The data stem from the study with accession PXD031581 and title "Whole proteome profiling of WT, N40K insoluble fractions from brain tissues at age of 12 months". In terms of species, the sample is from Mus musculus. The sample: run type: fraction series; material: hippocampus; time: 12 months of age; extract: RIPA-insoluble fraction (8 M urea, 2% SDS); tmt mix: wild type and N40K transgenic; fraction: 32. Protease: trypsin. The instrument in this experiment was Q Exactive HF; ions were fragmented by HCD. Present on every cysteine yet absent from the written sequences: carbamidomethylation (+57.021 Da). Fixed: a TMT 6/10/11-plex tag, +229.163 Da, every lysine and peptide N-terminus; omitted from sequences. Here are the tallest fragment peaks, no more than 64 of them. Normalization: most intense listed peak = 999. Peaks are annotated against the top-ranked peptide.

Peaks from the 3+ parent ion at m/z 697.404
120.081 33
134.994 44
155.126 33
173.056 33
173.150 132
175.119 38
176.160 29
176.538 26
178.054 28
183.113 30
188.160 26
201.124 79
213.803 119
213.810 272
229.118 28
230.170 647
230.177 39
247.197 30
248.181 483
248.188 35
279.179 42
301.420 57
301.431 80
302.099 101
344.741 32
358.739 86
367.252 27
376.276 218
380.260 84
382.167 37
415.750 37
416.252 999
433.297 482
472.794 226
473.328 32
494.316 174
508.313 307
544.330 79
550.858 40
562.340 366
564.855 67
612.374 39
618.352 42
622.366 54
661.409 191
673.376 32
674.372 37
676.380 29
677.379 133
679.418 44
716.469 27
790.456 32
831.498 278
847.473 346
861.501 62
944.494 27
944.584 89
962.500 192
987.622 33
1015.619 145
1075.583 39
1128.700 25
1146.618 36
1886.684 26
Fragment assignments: y1+ = 376.276, y2+ = 433.297, y3+ = 562.340, y4+ = 661.409, y5+ = 790.456, y6+ = 847.473, y7+ = 962.500, y8+ = 1075.583, y9+ = 1146.618, b2+ = 716.469, b2++ = 358.739, b3+ = 831.498, b3++ = 416.252, b4+ = 944.584, b4++ = 472.794, b5+ = 1015.619, b5++ = 508.313, b6+ = 1128.700, b6++ = 564.855, b7++ = 622.366, y3-H2O+ = 544.330, y7-H2O+ = 944.494, a5+ = 987.622, N[Deamidated]G internal = 173.056, DI-CO internal = 201.124, DI internal = 229.118, N[Deamidated]GE internal = 302.099, intact tag = 230.170
ID: KEDIAIN[Deamidated]GEVEGK (very high)
PTMs: deamidation on N7 | Molecular formula: C83[13C]12H159N18[15N]3O30 | Calculated monoisotopic mass: 2089.1875 Da | Bonds covered: 11 of 12 | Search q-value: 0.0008 | Protein's organism: Mus musculus